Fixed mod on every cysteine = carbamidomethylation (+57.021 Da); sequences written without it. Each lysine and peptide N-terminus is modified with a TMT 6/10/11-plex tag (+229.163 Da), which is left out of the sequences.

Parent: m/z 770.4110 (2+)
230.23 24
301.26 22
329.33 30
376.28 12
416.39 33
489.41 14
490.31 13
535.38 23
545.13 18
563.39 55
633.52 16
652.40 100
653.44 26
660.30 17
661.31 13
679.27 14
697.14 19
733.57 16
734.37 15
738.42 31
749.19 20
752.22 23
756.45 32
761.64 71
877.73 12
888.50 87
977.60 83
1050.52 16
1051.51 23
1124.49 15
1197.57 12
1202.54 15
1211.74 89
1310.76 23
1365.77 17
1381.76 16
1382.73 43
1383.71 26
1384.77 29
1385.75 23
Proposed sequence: VSFPVEWGAYR (99%)
PTMs: only the fixed ones
Chemical formula: C71[13C]4H107N16[15N]O18
Calculated mass: 1538.8085 Da
Error: -0.7 ppm
Explained intensity: 56%
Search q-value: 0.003
Protein match: Alpha-2-macroglobulin (yfhM, P76578)
Residues: 712-722
Protein's organism: Escherichia coli
Neutral mass: 1538.807 Da
Ion assignments:
mz,ion
301.26,a(1)
329.33,b(1)
416.39,b(2)
489.41,y(8)++
535.38,a(3)
563.39,b(3)
652.40,y(5)
653.44,y(5) isotope
761.64,parent-H2O++
888.50,b(6)
977.60,y(8)
1124.49,y(9)
1211.74,y(10)
1365.77,b(10)

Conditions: Taxonomy: Escherichia coli. The peptides come from proteins digested with trypsin. Fragment tolerance: 0.5 m/z.